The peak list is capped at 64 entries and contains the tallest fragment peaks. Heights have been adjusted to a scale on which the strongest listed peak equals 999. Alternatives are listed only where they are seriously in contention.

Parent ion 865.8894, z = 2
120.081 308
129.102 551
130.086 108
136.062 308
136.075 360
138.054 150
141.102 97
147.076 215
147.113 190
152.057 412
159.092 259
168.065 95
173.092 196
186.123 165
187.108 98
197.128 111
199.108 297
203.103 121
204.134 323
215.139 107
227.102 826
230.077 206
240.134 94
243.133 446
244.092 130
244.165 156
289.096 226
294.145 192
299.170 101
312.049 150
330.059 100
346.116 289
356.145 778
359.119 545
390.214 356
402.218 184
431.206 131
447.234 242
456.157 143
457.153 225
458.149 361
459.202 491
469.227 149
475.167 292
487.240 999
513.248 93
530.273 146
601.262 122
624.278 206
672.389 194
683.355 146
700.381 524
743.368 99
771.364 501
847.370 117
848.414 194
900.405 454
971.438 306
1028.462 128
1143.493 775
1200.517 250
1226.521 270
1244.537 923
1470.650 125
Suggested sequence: REEGEAVEAGDTPEEL (confidence 99%)
Modifications: none
Formula: C70H111N19O32
From protein: Tyrosine-protein phosphatase non-receptor type 23 (Ptpn23, Q6PB44)
Residues: 733-748
Protein's organism: Mus musculus
Measured neutral mass: 1729.764 Da
Peptide ends: one end was not made by the enzyme
Residues the ladder does not order: R1-E5, A6-V7, P13-E14, E15-L16
Matched peaks: 243.13 is y2-H2O | 244.09 is internal AGD | 356.15 is internal PEE | 469.23 is y4-H2O | 487.24 is y4 | 601.26 is b5 | 743.37 is a7 | 771.36 is b7 | 900.41 is b8 | 971.44 is b9 | 1028.46 is b10 | 1143.49 is b11 | 1226.52 is b12-H2O | 1244.54 is b12 | 1470.65 is b14

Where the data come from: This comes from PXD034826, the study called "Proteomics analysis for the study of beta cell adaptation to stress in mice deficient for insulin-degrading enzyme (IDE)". The origin of the sample is Mus musculus. The sample: strain: NOD; material: pancreatic islets. Digestion: trypsin. The peptides were measured on timsTOF. These are deconvoluted peaks, so an ion of higher charge, the precursor included, can appear at its 1+ m/z.